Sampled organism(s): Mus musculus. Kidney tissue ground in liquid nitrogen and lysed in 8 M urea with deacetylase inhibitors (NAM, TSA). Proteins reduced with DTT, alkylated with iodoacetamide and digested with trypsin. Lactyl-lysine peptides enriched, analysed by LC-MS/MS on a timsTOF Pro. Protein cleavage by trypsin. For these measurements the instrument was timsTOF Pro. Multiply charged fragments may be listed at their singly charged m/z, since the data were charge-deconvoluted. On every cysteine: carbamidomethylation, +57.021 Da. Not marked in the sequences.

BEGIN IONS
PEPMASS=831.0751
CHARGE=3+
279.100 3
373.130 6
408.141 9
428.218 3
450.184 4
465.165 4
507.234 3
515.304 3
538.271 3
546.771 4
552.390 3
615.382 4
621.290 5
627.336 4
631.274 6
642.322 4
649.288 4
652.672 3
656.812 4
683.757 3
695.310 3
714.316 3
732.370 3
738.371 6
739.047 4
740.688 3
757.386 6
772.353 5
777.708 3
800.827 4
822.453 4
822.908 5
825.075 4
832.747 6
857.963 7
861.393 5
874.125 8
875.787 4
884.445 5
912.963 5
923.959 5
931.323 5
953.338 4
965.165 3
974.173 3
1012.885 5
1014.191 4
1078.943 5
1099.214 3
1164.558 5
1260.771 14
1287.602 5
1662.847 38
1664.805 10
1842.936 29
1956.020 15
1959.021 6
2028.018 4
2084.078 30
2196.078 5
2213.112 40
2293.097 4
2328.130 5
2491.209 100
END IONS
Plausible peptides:
- YDEGAIEK(+72.02)LLCSGVIEQHETK (0.85)
Error: +3.5 ppm
Intensity explained: 55%
Bond coverage: 10 of 20
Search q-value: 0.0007
Neutral mass: 2490.203 Da
Residues the ladder does not order: E7-K8, C11-V14, I15-E16, Q17-K21
Ions assigned: b2 = 279.10 | b3 = 408.14 | b4 = 465.17 | a6 = 621.29 | b6-H2O = 631.27 | y5 = 642.32 | b6 = 649.29 | y13++ = 757.39 | precursor-H2O+++ = 825.08 | y7 = 884.45 | y15-H2O++ = 912.96 | y20++ = 1164.56 | y11 = 1287.60 | y15 = 1842.94 | y16 = 1956.02 | y18 = 2084.08 | y19-NH3 = 2196.08 | y19 = 2213.11 | y20 = 2328.13 | precursor = 2491.21